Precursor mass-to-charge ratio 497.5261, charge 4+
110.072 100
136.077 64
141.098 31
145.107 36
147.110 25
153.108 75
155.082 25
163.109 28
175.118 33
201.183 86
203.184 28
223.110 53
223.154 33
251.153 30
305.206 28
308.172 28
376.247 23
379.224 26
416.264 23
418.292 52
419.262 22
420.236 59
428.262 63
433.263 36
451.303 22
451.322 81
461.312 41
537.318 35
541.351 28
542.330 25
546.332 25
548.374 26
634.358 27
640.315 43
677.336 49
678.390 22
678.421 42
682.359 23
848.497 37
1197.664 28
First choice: [iTRAQ8plex]-QEDLSYVGIHIPVGR, probability 0.99
Modifications: an iTRAQ 8-plex tag on the N-terminus
Error: -4.4 ppm
Bond coverage: 8 of 14
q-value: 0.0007
From protein: Ferredoxin--nitrite reductase, chloroplastic (Ahy_A10g049385, A0A445B721)
Position in protein: 392-406
Annotation: 110.072: imm H; 136.077: imm Y; 175.118: y1+; 308.172: internal GIH; 428.262: y4+; 433.263: b1+; 541.351: y5+; 677.336: b3+; 678.390: y6+; 848.497: y8+; 1197.664: y11+

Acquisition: The specimen is from Arachis hypogaea. Sample details: run type: fraction series; material: shell; extract: high-pH reversed-phase peptide fraction; itraq channels: mixed treatment conditions. The protease used was trypsin. Note that the instrument was TripleTOF 5600.